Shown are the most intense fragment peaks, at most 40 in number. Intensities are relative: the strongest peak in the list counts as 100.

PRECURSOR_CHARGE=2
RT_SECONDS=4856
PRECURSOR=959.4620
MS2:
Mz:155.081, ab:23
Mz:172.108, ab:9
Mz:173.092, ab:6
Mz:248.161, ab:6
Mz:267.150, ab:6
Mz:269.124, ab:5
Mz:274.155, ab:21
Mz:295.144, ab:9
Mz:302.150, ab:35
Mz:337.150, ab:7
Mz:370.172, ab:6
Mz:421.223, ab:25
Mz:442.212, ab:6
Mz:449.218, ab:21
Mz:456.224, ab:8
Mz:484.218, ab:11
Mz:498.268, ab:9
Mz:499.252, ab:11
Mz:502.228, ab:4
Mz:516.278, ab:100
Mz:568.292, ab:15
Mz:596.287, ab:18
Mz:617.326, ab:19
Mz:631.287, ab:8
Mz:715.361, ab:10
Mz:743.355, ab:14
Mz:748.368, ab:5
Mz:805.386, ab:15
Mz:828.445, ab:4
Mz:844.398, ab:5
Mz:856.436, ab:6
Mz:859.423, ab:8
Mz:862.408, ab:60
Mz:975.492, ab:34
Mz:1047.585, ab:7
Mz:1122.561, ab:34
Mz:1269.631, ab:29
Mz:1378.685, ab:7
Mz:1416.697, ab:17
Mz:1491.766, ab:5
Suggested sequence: EAPGFFFFLGGMTPGNTK
P(correct): 99%
Modified residues: none
Molecular formula: C91H128N20O24S
Calculated mass: 1916.9131 Da
Matched intensity: 82%
Peak labels:
155.081 → int. PG
173.092 → a2
248.161 → y2
267.150 → int. FF-CO
269.124 → int. PGN
295.144 → int. FF
302.150 → int. PGF
337.150 → b4-H2O
370.172 → int. TPGN
442.212 → int. FFF
449.218 → int. PGFF
484.218 → b5-H2O
498.268 → y5-H2O
499.252 → y5-NH3
502.228 → b5
516.278 → y5
596.287 → int. PGFFF
617.326 → y6
631.287 → b6-H2O
743.355 → int. PGFFFF
748.368 → y7
805.386 → y8
844.398 → y9-H2O
859.423 → y16++
862.408 → y9
975.492 → y10
1122.561 → y11
1269.631 → y12
1416.697 → y13

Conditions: Material from Maribacter sp. MAR_2009_72 was analysed. Recorded for this sample: strain: MAR_2009_72 (DSM 29384); material: cells; medium: HaHa_100V with 0.3 g/L casamino acids; treatment: galactose; dose: 2 g/L; time: harvest at OD600 0.25. The proteins were cleaved with trypsin. Precursors were fragmented using HCD; instrument: Q Exactive HF.